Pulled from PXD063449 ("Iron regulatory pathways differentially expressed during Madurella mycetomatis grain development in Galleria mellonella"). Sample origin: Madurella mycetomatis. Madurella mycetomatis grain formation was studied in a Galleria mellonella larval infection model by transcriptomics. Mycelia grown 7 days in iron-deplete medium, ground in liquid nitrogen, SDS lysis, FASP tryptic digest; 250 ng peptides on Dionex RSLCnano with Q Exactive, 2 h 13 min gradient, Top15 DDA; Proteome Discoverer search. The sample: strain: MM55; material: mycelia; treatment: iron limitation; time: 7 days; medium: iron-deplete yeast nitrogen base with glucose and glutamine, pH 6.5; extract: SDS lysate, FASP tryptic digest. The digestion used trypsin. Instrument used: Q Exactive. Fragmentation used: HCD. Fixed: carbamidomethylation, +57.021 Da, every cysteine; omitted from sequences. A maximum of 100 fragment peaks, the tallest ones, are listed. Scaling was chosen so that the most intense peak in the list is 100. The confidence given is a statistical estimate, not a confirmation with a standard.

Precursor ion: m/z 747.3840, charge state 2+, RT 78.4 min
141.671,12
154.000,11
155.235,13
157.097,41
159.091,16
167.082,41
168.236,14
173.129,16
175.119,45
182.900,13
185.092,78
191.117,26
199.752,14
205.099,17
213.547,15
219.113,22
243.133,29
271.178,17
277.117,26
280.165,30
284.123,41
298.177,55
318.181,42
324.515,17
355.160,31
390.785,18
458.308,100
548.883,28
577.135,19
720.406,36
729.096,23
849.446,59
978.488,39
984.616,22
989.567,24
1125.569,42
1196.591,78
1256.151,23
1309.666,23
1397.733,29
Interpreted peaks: 175.119 = y1 +R, 458.308 = y4 +GLL, 720.406 = y6 +FD, 849.446 = y7 +E, 978.488 = y8 +E, 1196.591 = y10 +AF, 1309.666 = y11 +I, 185.092 = b2 +PS, 298.177 = b3 +I, 271.178 = y2-NH3, 167.082 = b2-H2O, 280.165 = b3-H2O, 157.097 = a2, 191.117 = int. AF-CO, 219.113 = int. AF, 277.117 = int. FE
Match: PSIAFEEFDGLLR, 99%
Molecular formula: C69H104N16O21; Error: -1.8 ppm; Intensity explained: 58%; Cleavages seen: 7 of 12; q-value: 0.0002; Protein's organism: Madurella mycetomatis; Order not fixed by the main ion series: P1-S2, A4-F5, F8-D9, G10-L12